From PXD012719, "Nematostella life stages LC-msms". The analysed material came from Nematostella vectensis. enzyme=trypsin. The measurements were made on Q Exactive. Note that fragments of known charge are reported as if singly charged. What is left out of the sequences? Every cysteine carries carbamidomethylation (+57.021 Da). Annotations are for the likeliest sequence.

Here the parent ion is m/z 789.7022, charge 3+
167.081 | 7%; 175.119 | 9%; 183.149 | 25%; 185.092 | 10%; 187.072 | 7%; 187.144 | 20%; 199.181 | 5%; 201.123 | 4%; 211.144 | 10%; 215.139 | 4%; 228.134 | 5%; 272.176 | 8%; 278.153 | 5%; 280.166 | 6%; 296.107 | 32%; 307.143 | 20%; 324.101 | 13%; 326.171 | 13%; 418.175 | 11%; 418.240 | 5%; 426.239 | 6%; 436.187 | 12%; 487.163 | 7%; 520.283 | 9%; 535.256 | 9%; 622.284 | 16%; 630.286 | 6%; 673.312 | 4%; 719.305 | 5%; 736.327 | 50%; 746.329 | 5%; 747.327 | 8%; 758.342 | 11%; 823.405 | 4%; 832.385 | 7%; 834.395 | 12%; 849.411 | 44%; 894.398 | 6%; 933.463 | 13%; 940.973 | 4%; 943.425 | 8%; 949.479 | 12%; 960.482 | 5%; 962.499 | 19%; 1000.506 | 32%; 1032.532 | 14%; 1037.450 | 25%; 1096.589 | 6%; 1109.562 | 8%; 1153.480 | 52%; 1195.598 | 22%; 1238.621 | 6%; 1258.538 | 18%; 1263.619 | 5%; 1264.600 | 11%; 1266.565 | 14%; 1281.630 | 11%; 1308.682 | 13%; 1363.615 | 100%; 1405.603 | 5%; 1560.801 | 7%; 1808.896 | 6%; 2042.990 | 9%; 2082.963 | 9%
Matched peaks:
307.143 → y_2+ +CK
436.187 → y_3+ +E
535.256 → y_4+ +V
622.284 → y_5+ +S
736.327 → y_6+ +N
849.411 → y_7+ +I
962.499 → y_8+ +L
1109.562 → y_9+ +F
1238.621 → y_10+ +E
630.286 → b_5+
758.342 → b_6+ +Q
943.425 → b_8+ +GQ
1258.538 → b_11+ +GEE
1405.603 → b_12+ +F
418.175 → y_3-H2O+
719.305 → y_6-NH3+
832.385 → y_7-NH3+
272.176 → a_2+
Candidate sequences:
  WLDSQQGQGEEFLINSVECK | high, 99%
Molecular formula: C102H155N27O36S
Theoretical neutral mass: 2366.0849 Da
Neutral mass: 2366.085 Da